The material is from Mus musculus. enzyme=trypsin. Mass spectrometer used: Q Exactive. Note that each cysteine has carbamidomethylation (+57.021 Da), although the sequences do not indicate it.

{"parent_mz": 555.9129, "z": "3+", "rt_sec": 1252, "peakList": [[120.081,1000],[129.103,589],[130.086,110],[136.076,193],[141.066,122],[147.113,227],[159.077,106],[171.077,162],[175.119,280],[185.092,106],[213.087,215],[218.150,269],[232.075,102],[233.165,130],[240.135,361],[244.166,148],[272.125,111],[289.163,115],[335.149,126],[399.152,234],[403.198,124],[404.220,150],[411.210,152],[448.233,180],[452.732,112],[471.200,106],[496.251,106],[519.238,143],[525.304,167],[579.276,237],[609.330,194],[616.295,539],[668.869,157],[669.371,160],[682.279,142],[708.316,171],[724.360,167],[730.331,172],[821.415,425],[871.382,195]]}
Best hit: GTVCAANDFNPDADAK
Conf.: 0.90
Modified residues: only the fixed ones
Mass error: +4.1 ppm
Intensity explained: 47%
Bond coverage: 6 of 15
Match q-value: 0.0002
Precursor neutral mass: 1664.717 Da
Order not shown by the fragments: G1-T2, V3-F9, D12-D14
Ion assignments: 147.113 is y1 +K, 218.150 is y2 +A, 519.238 is y5 +DAD, 616.295 is y6 +P, 730.331 is y7 +N, 159.077 is b2 +GT, 129.103 is y1-H2O, 130.086 is y1-NH3, 141.066 is b2-H2O, 240.135 is b3-H2O, 471.200 is b5-H2O, 399.152 is int. PDAD, 120.081 is immonium F